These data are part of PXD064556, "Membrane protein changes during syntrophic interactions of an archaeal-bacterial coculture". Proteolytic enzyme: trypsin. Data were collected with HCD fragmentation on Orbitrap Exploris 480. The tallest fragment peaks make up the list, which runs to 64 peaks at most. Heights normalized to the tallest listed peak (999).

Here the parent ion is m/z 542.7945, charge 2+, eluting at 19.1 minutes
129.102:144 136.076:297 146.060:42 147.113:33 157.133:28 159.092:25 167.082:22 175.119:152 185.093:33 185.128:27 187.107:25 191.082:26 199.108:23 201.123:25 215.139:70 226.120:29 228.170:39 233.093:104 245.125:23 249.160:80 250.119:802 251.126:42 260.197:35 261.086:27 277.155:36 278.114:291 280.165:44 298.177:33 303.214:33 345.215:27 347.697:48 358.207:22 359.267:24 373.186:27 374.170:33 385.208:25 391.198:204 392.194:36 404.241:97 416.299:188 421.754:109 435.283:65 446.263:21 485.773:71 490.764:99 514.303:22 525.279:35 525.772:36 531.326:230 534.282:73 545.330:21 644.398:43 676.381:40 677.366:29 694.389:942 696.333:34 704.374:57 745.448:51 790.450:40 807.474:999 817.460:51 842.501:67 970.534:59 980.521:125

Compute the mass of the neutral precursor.
The neutral mass is 1083.574 Da, from (m/z − 1.00728) × 2.

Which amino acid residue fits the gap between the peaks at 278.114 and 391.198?
With a residue mass of 113.084, leucine or isoleucine (L/I) matches the gap of 113.084.

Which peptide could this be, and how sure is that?
- NYLYDIKR | 0.99

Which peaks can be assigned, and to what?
{"175.119": "y1", "303.214": "y2", "416.299": "y3", "531.326": "y4", "694.389": "y5", "347.697": "y5^2+", "807.474": "y6", "404.241": "y6^2+", "970.534": "y7", "485.773": "y7^2+", "278.114": "b2", "391.198": "b3", "514.303": "y4-NH3", "676.381": "y5-H2O", "677.366": "y5-NH3", "790.450": "y6-NH3", "261.086": "b2-NH3", "373.186": "b3-H2O", "374.170": "b3-NH3", "250.119": "a2", "534.282": "precursor-NH3^2+", "249.160": "int YL-CO", "277.155": "int YL", "136.076": "imm. Y"}

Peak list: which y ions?
y1, y2, y3, y4, y5, y6 and y7.